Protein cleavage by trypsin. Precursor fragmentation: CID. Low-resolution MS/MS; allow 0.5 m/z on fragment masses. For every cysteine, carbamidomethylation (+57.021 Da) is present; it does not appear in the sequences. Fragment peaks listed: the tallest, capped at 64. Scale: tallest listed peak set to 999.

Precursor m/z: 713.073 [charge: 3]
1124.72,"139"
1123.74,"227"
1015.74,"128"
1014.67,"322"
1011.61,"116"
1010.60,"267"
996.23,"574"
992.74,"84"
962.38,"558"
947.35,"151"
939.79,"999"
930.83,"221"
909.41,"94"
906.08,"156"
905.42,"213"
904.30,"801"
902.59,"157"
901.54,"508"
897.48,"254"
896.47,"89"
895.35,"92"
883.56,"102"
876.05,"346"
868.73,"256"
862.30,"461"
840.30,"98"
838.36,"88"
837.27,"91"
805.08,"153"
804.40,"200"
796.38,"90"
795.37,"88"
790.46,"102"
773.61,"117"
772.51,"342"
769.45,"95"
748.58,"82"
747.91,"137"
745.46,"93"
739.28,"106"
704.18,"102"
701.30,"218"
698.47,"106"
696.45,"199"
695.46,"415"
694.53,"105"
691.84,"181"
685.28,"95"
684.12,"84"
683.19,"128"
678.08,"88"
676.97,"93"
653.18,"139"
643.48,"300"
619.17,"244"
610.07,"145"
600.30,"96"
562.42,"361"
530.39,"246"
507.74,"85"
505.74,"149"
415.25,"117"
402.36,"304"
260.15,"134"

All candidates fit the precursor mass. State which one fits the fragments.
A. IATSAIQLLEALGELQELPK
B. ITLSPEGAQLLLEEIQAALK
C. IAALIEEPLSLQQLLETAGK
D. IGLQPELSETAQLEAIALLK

B fits best. A count of matched b and y ions gives 2 for A, 19 for B, 2 for C and 2 for D.

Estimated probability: 0.99
Fragment matches: [(260.15, "y2"), (402.36, "y4"), (530.39, "y5"), (643.48, "y6"), (772.51, "y7"), (901.54, "y8"), (1014.67, "y9"), (685.28, "y12^2+"), (862.30, "y16^2+"), (962.38, "y18^2+"), (415.25, "b4"), (698.47, "b7"), (769.45, "b8"), (897.48, "b9"), (1010.60, "b10"), (505.74, "b10^2+"), (1123.74, "b11"), (562.42, "b11^2+"), (619.17, "b12^2+"), (747.91, "b14^2+"), (868.73, "b16^2+"), (904.30, "b17^2+"), (939.79, "b18^2+"), (996.23, "b19^2+"), (883.56, "y8-18"), (610.07, "b12-18^2+"), (773.61, "y7 M+1"), (902.59, "y8 M+1"), (1011.61, "b10 M+1"), (1015.74, "y9 M+1"), (1124.72, "b11 M+1")]